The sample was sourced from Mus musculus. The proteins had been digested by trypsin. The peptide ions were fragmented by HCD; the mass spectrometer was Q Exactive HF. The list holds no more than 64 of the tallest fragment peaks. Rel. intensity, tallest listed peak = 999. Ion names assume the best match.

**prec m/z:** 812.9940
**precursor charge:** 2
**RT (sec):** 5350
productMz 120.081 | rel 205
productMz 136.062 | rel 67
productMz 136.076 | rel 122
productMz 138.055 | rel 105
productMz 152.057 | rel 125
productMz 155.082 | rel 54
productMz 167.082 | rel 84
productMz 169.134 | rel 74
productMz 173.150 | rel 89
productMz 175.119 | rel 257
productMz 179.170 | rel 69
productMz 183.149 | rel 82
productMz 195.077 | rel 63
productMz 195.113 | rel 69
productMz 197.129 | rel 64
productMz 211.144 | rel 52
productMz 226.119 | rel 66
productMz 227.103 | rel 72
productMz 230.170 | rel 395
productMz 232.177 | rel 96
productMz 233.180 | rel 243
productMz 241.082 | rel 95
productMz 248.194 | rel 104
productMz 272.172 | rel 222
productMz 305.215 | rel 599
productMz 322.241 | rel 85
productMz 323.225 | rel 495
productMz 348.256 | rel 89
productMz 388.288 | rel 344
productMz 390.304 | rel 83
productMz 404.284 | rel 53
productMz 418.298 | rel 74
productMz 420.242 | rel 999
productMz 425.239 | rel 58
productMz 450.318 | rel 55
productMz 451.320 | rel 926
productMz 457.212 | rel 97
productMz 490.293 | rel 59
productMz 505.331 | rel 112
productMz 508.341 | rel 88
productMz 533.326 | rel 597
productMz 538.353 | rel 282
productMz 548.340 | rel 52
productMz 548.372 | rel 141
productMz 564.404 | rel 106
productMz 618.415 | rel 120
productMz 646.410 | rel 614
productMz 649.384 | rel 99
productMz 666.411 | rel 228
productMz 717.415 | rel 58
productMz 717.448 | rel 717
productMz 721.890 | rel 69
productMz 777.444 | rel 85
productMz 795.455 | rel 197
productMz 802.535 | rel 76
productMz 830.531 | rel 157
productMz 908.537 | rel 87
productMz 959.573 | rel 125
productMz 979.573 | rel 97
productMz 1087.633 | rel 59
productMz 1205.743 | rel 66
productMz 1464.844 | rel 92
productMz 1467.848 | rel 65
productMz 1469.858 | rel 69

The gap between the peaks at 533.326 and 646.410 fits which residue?
The residue mass of leucine or isoleucine (L/I) is 113.084, which matches the gap of 113.084.

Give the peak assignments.
b1 = 420.242 | y1 = 451.320 | b4 = 717.448 | b3 = 646.410 | intact tag = 305.215 | b2 = 533.326 | y2 = 538.353 | y3 = 666.411 | y4 = 795.455 | b5 = 830.531 | b6 = 959.573 | a3 = 618.415 | a2 = 505.331 | y3-NH3 = 649.384 | y6 = 979.573 | y5 = 908.537 | y4-H2O = 777.444 | a5 = 802.535 | y8 = 1205.743 | y6 2+ = 490.293 | b7 = 1087.633

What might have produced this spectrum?
(+304.21)-DLLALEQSK(+304.21) (99%)

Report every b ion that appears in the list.
b1, b2, b3, b4, b5, b6 and b7.

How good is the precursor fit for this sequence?
The m/z calculates to 812.9919, so the error is +2.6 ppm.

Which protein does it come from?
Pyruvate dehydrogenase phosphatase regulatory subunit, mitochondrial (Pdpr, Q7TSQ8), residues 490 to 498.

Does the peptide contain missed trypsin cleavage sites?
No missed cleavages.